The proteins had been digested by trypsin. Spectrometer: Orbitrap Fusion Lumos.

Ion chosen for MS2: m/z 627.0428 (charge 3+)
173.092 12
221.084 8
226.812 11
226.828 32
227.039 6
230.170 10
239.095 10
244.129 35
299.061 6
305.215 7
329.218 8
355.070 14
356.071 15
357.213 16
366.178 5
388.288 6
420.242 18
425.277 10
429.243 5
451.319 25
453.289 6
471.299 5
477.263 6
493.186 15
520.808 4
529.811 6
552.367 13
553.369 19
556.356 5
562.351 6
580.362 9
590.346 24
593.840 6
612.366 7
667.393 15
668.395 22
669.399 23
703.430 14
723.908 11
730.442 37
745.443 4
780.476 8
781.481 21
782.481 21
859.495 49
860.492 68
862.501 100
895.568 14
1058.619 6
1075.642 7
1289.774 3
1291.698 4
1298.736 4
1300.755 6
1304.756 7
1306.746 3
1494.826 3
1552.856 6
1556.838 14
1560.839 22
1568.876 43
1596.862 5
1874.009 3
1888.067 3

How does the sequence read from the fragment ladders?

The precursor's neutral mass is 1878.107 Da, given m/z 627.0428 and charge 3+.

y series, read from the C-terminus, starting from water plus a proton (19.018):
y1 451.319: +432.301 = K(+304.21)
y2 580.362: +129.043 = E
y? 1075.642: +495.280 = a gap (residues unknown)
y? 1289.774: +214.132 = tentatively L/I + T, order unknown
Between the last y ion and the whole peptide (MH+): 589.34 = tentatively E + R, or V + W, after taking off the terminal +304.21, order unknown

b ions: N-terminus first, starting mass one proton (1.007):
b1 420.242: +419.235 = D with the terminal +304.21
b2 477.263: +57.021 = G
b3 590.346: +113.083 = L/I
b4 703.430: +113.084 = L/I

b 703.430 plus y 1075.642 differs from the neutral mass plus two protons by 101.05 = T

Result: (+304.21)-DGLLT{495.280}EK(+304.21), incomplete where a mass is shown. Each L may be isoleucine.

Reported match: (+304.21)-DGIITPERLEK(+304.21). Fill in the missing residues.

Gap 495.280 -> PERL (495.281)
Total: 1878.107 Da calculated, 1878.107 Da from the precursor.

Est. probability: 99%
Matched peaks:
tag ion 305.215
b1 420.242
y4++ 425.277
y1 451.319
b2 477.263
y6-NH3++ 529.811
a3 562.351
y2 580.362
b3 590.346
b8++ 593.840
b4 703.430
y10++ 730.442
y6-NH3 1058.619
y6 1075.642
y8 1289.774